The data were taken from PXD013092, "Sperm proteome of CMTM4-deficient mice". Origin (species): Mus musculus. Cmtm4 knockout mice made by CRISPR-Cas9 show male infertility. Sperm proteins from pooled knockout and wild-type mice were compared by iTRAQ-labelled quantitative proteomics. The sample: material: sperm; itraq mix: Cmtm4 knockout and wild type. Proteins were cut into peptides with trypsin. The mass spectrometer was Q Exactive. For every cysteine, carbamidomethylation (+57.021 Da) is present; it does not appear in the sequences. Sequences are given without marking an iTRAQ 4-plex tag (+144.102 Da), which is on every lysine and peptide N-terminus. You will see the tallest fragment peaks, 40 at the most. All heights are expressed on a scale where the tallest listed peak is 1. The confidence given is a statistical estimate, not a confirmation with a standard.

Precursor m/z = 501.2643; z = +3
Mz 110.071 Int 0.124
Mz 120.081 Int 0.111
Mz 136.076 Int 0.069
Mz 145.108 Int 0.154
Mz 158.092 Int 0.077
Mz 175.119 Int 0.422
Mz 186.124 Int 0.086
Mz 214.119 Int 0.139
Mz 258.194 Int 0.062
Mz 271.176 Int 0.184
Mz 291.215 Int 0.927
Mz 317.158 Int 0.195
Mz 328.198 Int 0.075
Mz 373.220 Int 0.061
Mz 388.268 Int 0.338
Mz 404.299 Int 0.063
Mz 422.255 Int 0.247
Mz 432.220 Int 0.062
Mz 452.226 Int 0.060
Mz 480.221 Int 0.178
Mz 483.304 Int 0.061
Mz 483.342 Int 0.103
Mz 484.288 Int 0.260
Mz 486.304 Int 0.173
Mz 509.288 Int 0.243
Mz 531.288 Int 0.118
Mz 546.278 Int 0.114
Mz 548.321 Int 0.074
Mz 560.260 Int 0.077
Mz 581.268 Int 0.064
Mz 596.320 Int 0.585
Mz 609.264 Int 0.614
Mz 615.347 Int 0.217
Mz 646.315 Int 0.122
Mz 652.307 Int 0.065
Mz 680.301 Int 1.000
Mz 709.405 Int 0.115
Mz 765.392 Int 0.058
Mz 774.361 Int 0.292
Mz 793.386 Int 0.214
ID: GDYEALISSMK [0.99]
Chemical formula: C60[13C]6H108N14[15N]2O21S | Calculated mass: 1500.7738 Da | Precursor mass error: -1.8 ppm | Intensity explained: 58% | Bonds covered: 9 of 10 | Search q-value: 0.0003 | Protein match: Coiled-coil domain-containing protein 63 (Ccdc63, Q8CDV6) | Position in protein: 101-111 | Precursor neutral mass: 1500.771 Da | Stretches of unproven order: G1-D2
Peak labels: {"291.215": "y1", "422.255": "y2", "509.288": "y3", "596.320": "y4", "709.405": "y5", "317.158": "b2", "480.221": "b3", "609.264": "b4", "680.301": "b5", "793.386": "b6", "452.226": "a3", "581.268": "a4", "652.307": "a5", "765.392": "a6", "136.076": "imm Y", "145.108": "intact tag"}